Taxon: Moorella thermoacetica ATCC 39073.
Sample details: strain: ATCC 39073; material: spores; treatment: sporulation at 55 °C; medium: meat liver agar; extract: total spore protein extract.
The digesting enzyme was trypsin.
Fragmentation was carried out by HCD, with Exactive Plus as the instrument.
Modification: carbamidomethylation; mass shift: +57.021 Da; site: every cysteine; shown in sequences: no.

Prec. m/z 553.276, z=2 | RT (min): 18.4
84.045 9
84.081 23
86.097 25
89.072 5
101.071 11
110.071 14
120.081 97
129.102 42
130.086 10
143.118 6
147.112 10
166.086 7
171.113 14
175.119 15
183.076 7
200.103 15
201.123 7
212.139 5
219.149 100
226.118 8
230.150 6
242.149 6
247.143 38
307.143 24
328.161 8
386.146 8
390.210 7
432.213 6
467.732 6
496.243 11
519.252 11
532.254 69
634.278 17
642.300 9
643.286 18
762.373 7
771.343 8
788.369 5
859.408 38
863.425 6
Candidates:
1) FVAQQPQCK, 99%
Modified residues: only the fixed ones
Formula: C48H76N14O14S
Theoretical neutral mass: 1104.5386 Da
Bonds covered: 5 of 8
Precursor neutral mass: 1104.537 Da
Assignments: 147.112 y1; 307.143 y2; 532.254 y4; 788.369 y6; 859.408 y7; 247.143 b2; 129.102 y1-H2O; 130.086 y1-NH3; 643.286 y5-NH3; 771.343 y6-NH3; 219.149 a2; 143.118 int VA-CO; 171.113 int VA; 200.103 int AQ; 226.118 int QP; 328.161 int AQQ; 386.146 int PQC; 84.045 imm(Q-NH3); 84.081 imm(K-NH3); 101.071 imm(Q); 120.081 imm(F)